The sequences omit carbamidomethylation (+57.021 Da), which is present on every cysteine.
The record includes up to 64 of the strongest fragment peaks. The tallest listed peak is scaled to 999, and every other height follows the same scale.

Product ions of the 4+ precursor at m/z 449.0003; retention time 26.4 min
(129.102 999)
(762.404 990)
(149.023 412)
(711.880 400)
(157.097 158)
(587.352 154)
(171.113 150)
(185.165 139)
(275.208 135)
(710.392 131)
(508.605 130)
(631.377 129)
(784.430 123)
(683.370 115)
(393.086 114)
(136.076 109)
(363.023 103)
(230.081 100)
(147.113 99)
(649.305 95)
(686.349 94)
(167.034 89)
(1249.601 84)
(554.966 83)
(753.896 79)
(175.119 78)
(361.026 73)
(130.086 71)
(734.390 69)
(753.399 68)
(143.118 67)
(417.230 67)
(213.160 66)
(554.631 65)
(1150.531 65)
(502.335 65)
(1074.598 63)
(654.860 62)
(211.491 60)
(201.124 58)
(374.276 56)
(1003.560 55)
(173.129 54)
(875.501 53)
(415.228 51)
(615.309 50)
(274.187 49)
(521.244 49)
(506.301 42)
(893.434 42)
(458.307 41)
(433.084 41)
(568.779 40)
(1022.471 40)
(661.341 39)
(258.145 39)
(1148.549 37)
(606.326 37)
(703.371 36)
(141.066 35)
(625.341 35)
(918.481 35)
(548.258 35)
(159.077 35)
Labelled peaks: 129.102 is y1-18, 130.086 is y1-17, 143.118 is a2, 147.113 is y1, 171.113 is b2, 258.145 is internal-GVT, 275.208 is y2, 374.276 is y3, 502.335 is y4, 508.605 is y14^3+, 606.326 is y10^2+, 631.377 is y5, 654.860 is y11^2+, 683.370 is y12^2+, 703.371 is y13-17^2+, 711.880 is y13^2+, 753.399 is y14-18^2+, 753.896 is y14-17^2+, 875.501 is y7, 918.481 is b10, 1003.560 is y8, 1074.598 is y9
Interpretation: IGVTGGPHAQIMEQVKK
Posterior probability: 99%
Modifications: none | Molecular formula: C78H133N23O23S | Precursor mass error: +3.1 ppm | Explained intensity: 41% | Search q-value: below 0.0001 | Source protein: Lipoprotein (H16_A0813, Q0KDG1) | Location: 32-48 | Protein's organism: Cupriavidus necator

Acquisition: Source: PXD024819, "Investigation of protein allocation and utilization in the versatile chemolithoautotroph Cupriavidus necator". Organism: Cupriavidus necator H16. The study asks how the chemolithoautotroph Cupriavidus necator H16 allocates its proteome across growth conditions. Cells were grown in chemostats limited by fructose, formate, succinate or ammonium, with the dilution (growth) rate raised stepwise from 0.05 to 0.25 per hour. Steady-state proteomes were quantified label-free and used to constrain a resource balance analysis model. Digested with trypsin. Setup: Q Exactive HF, HCD.